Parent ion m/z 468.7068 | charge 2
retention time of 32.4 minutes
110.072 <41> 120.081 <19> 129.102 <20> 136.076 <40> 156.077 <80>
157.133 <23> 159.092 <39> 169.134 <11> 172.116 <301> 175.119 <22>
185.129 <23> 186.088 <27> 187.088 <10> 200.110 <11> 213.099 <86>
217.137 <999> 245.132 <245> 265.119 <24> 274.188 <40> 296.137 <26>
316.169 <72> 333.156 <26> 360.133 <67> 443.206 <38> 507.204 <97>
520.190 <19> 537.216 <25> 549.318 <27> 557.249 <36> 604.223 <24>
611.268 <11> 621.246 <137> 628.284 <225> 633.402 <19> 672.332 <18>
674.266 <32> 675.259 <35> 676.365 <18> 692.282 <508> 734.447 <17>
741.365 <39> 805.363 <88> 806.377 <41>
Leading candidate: MLANFM[+15.9949]GH
Confidence: 0.99
Other candidates: n/a
Calculated monoisotopic mass: 935.3993 Da
Precursor mass error: -0.3 ppm
Share of listed intensity explained: 80%
Backbone bonds with an ion: 7 of 7
Protein match: Thyrotropin-releasing hormone-degrading ectoenzyme (TRHDE, Q9UKU6)
Organism: Homo sapiens
Measured neutral mass: 935.399 Da
Residues the ladder does not order: none
Interpreted peaks: 110.072 imm. H, 120.081 imm. F, 156.077 y1, 157.133 int(LA-CO), 185.129 int(LA), 186.088 int(AN), 213.099 y2, 217.137 a2, 245.132 b2, 296.137 y3-CH4SO, 316.169 b3, 333.156 int(ANF), 360.133 y3, 443.206 y4-CH4SO, 507.204 y4, 557.249 y5-CH4SO, 604.223 y5-NH3, 621.246 y5, 628.284 y6-CH4SO, 675.259 y6-NH3, 692.282 y6, 741.365 y7-CH4SO, 805.363 y7

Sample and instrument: The sample is from Homo sapiens. Fragmented using HCD.